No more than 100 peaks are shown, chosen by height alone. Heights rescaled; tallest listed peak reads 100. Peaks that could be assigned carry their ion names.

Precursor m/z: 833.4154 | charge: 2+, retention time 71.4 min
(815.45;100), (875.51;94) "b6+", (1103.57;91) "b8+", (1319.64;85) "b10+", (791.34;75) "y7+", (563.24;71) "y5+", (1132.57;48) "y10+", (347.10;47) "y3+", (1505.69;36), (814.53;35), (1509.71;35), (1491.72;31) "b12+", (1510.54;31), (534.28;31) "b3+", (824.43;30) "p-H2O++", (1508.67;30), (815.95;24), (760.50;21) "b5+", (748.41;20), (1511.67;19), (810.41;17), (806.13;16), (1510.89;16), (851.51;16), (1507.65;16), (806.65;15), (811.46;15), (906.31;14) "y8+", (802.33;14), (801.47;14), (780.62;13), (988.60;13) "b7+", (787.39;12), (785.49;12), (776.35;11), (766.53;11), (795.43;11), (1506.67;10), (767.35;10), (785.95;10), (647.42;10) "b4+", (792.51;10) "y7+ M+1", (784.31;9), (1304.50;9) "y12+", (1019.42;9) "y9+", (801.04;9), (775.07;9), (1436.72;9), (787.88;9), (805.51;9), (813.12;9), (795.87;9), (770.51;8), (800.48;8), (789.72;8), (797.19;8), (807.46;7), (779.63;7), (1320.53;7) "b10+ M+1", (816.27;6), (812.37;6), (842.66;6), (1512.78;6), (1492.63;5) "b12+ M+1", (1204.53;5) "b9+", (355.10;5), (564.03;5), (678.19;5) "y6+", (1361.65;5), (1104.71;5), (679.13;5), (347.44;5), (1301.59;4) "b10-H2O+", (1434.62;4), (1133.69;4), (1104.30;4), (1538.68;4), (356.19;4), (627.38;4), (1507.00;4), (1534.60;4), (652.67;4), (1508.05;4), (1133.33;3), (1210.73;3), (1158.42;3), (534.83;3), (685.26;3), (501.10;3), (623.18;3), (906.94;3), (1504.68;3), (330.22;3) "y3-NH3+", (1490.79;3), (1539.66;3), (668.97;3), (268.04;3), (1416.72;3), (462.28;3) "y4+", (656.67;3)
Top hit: (tmtpro)-GGDLLDIDTDGDR
Confidence: 99%
PTMs: a TMTpro tag on the N-terminus
Elemental formula: C62[13C]7H113N17[15N]2O28
Calculated mass: 1664.8178 Da
Intensity explained: 47%
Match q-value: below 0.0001
Source protein: Putative DNA-binding protein (KY5_1438c, A0A291Q4M8)
Neutral mass: 1664.816 Da
Residues whose order the peaks leave open: G2-D3, G11-D12

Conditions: The sample under study is from Streptomyces formicae. Experimental condition: material: whole-cell biomass; medium: SFM agar; time: 5 days growth. The proteins were cleaved with trypsin. Instrument = Orbitrap Eclipse; fragmentation = CID. Low-resolution MS/MS; allow 0.5 m/z on fragment masses.